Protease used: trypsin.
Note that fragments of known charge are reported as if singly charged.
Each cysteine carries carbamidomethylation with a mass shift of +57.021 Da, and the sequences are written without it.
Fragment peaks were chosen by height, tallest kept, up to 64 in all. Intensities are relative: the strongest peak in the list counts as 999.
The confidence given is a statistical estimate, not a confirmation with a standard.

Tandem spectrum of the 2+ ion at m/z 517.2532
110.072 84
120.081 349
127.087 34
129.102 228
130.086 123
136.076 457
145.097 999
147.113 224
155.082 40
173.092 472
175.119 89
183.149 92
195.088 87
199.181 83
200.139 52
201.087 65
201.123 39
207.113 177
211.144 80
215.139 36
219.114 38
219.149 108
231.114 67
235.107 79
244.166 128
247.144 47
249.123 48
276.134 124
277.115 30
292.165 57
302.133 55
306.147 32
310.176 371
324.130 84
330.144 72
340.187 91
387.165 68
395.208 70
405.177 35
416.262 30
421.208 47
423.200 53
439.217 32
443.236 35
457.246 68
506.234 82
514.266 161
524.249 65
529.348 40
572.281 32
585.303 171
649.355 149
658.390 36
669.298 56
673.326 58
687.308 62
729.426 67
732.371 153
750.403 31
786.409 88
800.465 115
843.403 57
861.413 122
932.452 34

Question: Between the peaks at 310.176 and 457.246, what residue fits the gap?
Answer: The observed gap, 147.070, agrees with the residue mass of phenylalanine (F), 147.068.

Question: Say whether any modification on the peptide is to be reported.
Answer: The answer is no.

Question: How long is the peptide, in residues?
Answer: Residues: 9.

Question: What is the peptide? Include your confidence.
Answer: TAEFAGFYK
Match confidence: 0.99

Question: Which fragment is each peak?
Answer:
120.081	imm. F
129.102	y1-H2O
130.086	y1-NH3
136.076	imm. Y
145.097	a2
147.113	y1
155.082	b2-H2O
173.092	b2
201.087	internal AE
219.114	internal FA
249.123	y4-NH3++
276.134	internal FAG
292.165	y2-H2O
302.133	b3
310.176	y2
405.177	internal EFAG
423.200	internal FAGF
457.246	y3
514.266	y4
585.303	y5
732.371	y6
843.403	y7-H2O
861.413	y7
932.452	y8

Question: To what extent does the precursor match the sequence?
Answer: The computed m/z is 517.2531; the error is therefore +0.2 ppm.

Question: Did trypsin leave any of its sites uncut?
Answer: Zero missed sites.

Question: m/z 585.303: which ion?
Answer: The ion at m/z 585.303 is y5, corresponding to the last 5 residues (AGFYK), charge 1+.